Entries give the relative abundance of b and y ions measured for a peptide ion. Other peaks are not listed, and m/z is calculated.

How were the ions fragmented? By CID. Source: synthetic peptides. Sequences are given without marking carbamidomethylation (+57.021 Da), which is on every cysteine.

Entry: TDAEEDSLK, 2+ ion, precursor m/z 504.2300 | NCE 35
147.113: 2 "y1"; 217.082: 39 "b2"
260.197: 8 "y2"; 288.119: 14 "b3"
296.153: 1 "y5^2+"; 347.229: 7 "y3"
396.193: 5 "y7^2+"; 417.162: 11 "b4"
462.256: 12 "y4"; 546.204: 3 "b5"
591.298: 36 "y5"; 661.231: 5 "b6"
720.341: 29 "y6"; 748.263: 3 "b7"
791.378: 100 "y7"; 861.347: 5 "b8"
906.405: 7 "y8"

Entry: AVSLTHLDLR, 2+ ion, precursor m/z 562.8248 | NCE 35
175.119: 1 "y1"; 288.203: 100 "y2"
305.171: 1 "b6^2+"; 327.190: 3 "y5^2+"
361.713: 1 "b7^2+"; 371.229: 1 "b4"
377.714: 6 "y6^2+"; 403.230: 7 "y3"
419.227: 1 "b8^2+"; 434.256: 7 "y7^2+"
472.277: 3 "b5"; 475.769: 1 "b9^2+"
477.772: 57 "y8^2+"; 516.314: 11 "y4"
527.306: 5 "y9^2+"; 609.336: 5 "b6"
653.373: 31 "y5"; 722.420: 8 "b7"
754.421: 35 "y6"; 837.446: 96 "b8"
867.505: 6 "y7"; 950.531: 2 "b9"
954.537: 22 "y8"; 1053.605: 1 "y9"

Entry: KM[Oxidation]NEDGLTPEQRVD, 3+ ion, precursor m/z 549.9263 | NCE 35
195.111: 1 "y3^2+"; 233.113: 1 "y2"
259.140: 1 "y4^2+"; 276.138: 1 "b2"
317.629: 1 "b5^2+"; 323.661: 1 "y5^2+"
346.139: 1 "b6^2+"; 372.188: 100 "y6^2+"
389.214: 7 "y3"; 390.181: 1 "b3"
402.681: 5 "b7^2+"; 422.712: 22 "y7^2+"
453.205: 72 "b8^2+"; 479.254: 3 "y8^2+"
501.732: 1 "b9^2+"; 507.764: 1 "y9^2+"
517.273: 9 "y4"; 519.223: 1 "b4"
565.278: 1 "y10^2+"; 566.253: 2 "b10^2+"
630.282: 4 "b11^2+"; 634.250: 3 "b5"
646.315: 7 "y5"; 686.821: 1 "y12^2+"
691.272: 3 "b6"; 708.333: 6 "b12^2+"
743.368: 65 "y6"; 757.867: 20 "b13^2+"
760.338: 4 "y13^2+"; 804.356: 16 "b7"
844.416: 5 "y7"; 905.403: 43 "b8"
1014.521: 1 "y9"; 1131.499: 1 "b10"
1258.591: 1 "y11"

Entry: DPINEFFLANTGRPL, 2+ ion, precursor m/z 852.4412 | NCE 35
229.155: 1 "y2"; 326.171: 7 "b3"
364.706: 1 "y7^2+"; 385.256: 8 "y3"
421.248: 1 "y8^2+"; 440.214: 6 "b4"
442.277: 17 "y4"; 494.782: 1 "y9^2+"
543.325: 23 "y5"; 568.317: 1 "y10^2+"
569.257: 20 "b5"; 657.368: 56 "y6"
689.859: 1 "y12^2+"; 716.325: 31 "b6"
728.405: 66 "y7"; 738.367: 94 "b13^2+"
746.401: 3 "y13^2+"; 786.894: 10 "b14^2+"
794.928: 7 "y14^2+"; 841.489: 29 "y8"
863.393: 19 "b7"; 976.477: 48 "b8"
988.557: 46 "y9"; 1047.515: 46 "b9"
1135.626: 36 "y10"; 1161.557: 12 "b10"
1262.605: 14 "b11"; 1264.668: 13 "y11"
1319.627: 5 "b12"; 1378.711: 22 "y12"
1475.728: 100 "b13"; 1491.795: 1 "y13"

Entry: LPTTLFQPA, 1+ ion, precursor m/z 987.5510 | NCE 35
312.192: 1 "b3"; 315.166: 1 "y3"
413.239: 2 "b4"; 462.235: 1 "y4"
526.324: 6 "b5"; 575.319: 1 "y5"
673.392: 14 "b6"; 676.366: 1 "y6"
777.414: 1 "y7"; 801.451: 100 "b7"
874.467: 1 "y8"; 898.503: 5 "b8"

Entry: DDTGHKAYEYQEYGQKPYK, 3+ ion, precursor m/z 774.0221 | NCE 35
231.061: 2 "b2"; 268.166: 1 "y4^2+"
310.176: 5 "y2"; 327.646: 1 "b6^2+"
332.109: 2 "b3"; 332.195: 2 "y5^2+"
360.706: 2 "y6^2+"; 363.164: 1 "b7^2+"
389.130: 4 "b4"; 407.229: 35 "y3"
442.237: 16 "y7^2+"; 506.759: 8 "y8^2+"
509.217: 5 "b9^2+"; 526.189: 13 "b5"
535.324: 15 "y4"; 570.788: 10 "y9^2+"
590.749: 12 "b10^2+"; 652.320: 37 "y10^2+"
654.284: 26 "b6"; 654.778: 26 "b11^2+"
719.299: 50 "b12^2+"; 720.404: 100 "y6"
725.321: 19 "b7"; 798.372: 14 "y12^2+"
800.831: 14 "b13^2+"; 829.342: 4 "b14^2+"
833.891: 43 "y13^2+"; 883.467: 72 "y7"
888.385: 18 "b8"; 893.371: 24 "b15^2+"
897.938: 54 "y14^2+"; 966.468: 23 "y15^2+"
994.979: 21 "y16^2+"; 1005.945: 5 "b17^2+"
1012.510: 57 "y8"; 1017.427: 34 "b9"
1103.016: 1 "y18^2+"; 1140.568: 13 "y9"
1180.491: 17 "b10"; 1303.632: 5 "y10"
1308.549: 5 "b11"; 1432.674: 1 "y11"
1437.592: 6 "b12"; 1600.655: 4 "b13"
1657.677: 1 "b14"; 1666.775: 1 "y13"
1785.735: 1 "b15"

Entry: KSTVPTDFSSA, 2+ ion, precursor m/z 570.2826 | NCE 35
177.087: 3 "y2"; 216.134: 3 "b2"
257.155: 1 "b5^2+"; 264.119: 2 "y3"
317.182: 1 "b3"; 365.193: 1 "b7^2+"
411.187: 4 "y4"; 416.250: 58 "b4"
438.727: 3 "b8^2+"; 482.243: 7 "b9^2+"
513.303: 12 "b5"; 525.759: 100 "b10^2+"
526.214: 62 "y5"; 614.351: 3 "b6"
627.262: 2 "y6"; 724.315: 87 "y7"
729.378: 11 "b7"; 823.383: 3 "y8"
876.446: 8 "b8"; 924.431: 1 "y9"
963.478: 13 "b9"; 1011.463: 7 "y10"
1050.510: 2 "b10"

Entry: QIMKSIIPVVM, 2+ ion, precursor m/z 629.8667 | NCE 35
242.150: 2 "b2"; 249.127: 13 "y2"
348.195: 1 "y3"; 351.204: 1 "b6^2+"
373.190: 1 "b3"; 445.248: 100 "y4"
456.273: 2 "b8^2+"; 501.285: 1 "b4"
505.807: 13 "b9^2+"; 509.295: 1 "y9^2+"
555.341: 90 "b10^2+"; 558.332: 8 "y5"
588.317: 1 "b5"; 671.416: 1 "y6"
701.401: 5 "b6"; 758.448: 1 "y7"
814.486: 79 "b7"; 886.543: 2 "y8"
911.538: 1 "b8"; 1010.607: 20 "b9"
1017.583: 8 "y9"; 1109.675: 4 "b10"

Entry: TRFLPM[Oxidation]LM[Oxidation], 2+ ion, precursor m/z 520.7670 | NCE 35
166.053: 59 "y1"; 258.156: 35 "b2"
279.137: 72 "y2"; 308.184: 4 "b5^2+"
381.702: 6 "b6^2+"; 405.224: 66 "b3"
426.173: 14 "y3"; 438.244: 60 "b7^2+"
470.243: 33 "y7^2+"; 523.225: 1 "y4"
615.361: 11 "b5"; 636.310: 11 "y5"
762.397: 58 "b6"; 783.378: 24 "y6"
875.481: 100 "b7"; 939.479: 1 "y7"

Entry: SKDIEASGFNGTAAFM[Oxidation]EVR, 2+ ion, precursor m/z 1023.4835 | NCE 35
331.161: 6 "b3"; 403.230: 16 "y3"
444.245: 14 "b4"; 468.227: 8 "b9^2+"
499.242: 4 "y9^2+"; 525.249: 4 "b10^2+"
550.265: 19 "y4"; 556.264: 8 "y10^2+"
573.288: 20 "b5"; 604.283: 8 "b12^2+"
629.798: 28 "y11^2+"; 639.802: 12 "b13^2+"
644.325: 19 "b6"; 658.309: 14 "y12^2+"
675.320: 8 "b14^2+"; 697.334: 35 "y5"
731.357: 20 "b7"; 737.343: 6 "y14^2+"
768.371: 49 "y6"; 788.378: 38 "b8"
801.865: 4 "y15^2+"; 822.372: 6 "b16^2+"
839.408: 59 "y7"; 858.406: 16 "y16^2+"
886.893: 12 "b17^2+"; 915.920: 11 "y17^2+"
935.447: 59 "b9"; 936.428: 24 "b18^2+"
940.456: 36 "y8"; 997.477: 100 "y9"
1049.490: 26 "b10"; 1106.511: 12 "b11"
1111.520: 65 "y10"; 1207.559: 20 "b12"
1258.589: 51 "y11"; 1278.596: 20 "b13"
1315.610: 85 "y12"; 1349.633: 29 "b14"
1402.642: 82 "y13"; 1473.679: 78 "y14"
1496.702: 14 "b15"; 1602.722: 33 "y15"
1643.737: 6 "b16"; 1715.806: 12 "y16"
1772.780: 10 "b17"; 1830.833: 9 "y17"
1871.848: 24 "b18"

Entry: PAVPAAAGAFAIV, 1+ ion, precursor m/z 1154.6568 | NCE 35
365.218: 1 "b4"; 436.255: 1 "b5"
507.293: 3 "b6"; 577.334: 1 "y6"
578.330: 3 "b7"; 635.351: 3 "b8"
648.372: 1 "y7"; 706.388: 10 "b9"
719.409: 4 "y8"; 790.446: 1 "y9"
853.457: 24 "b10"; 887.499: 24 "y10"
924.494: 57 "b11"; 986.567: 4 "y11"
1037.578: 100 "b12"

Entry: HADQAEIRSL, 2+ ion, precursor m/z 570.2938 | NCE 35
209.103: 45 "b2"; 219.134: 1 "y2"
262.117: 7 "b5^2+"; 309.184: 1 "y5^2+"
324.130: 18 "b3"; 326.638: 1 "b6^2+"
375.235: 16 "y3"; 383.180: 1 "b7^2+"
408.732: 1 "y7^2+"; 452.189: 12 "b4"
461.230: 30 "b8^2+"; 466.246: 1 "y8^2+"
488.319: 63 "y4"; 501.764: 1 "y9^2+"
504.746: 20 "b9^2+"; 523.226: 9 "b5"
617.362: 18 "y5"; 652.269: 37 "b6"
688.399: 26 "y6"; 765.353: 10 "b7"
816.457: 49 "y7"; 921.454: 1 "b8"
931.484: 100 "y8"; 1002.521: 43 "y9"
1008.486: 1 "b9"

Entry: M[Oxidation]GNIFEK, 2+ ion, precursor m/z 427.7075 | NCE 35
147.113: 97 "y1"; 205.064: 45 "b2"
276.155: 100 "y2"; 319.107: 35 "b3"
325.679: 1 "y5^2+"; 354.190: 2 "y6^2+"
423.224: 52 "y3"; 432.191: 6 "b4"
536.308: 70 "y4"; 579.260: 31 "b5"
650.351: 63 "y5"; 707.372: 84 "y6"
708.302: 100 "b6"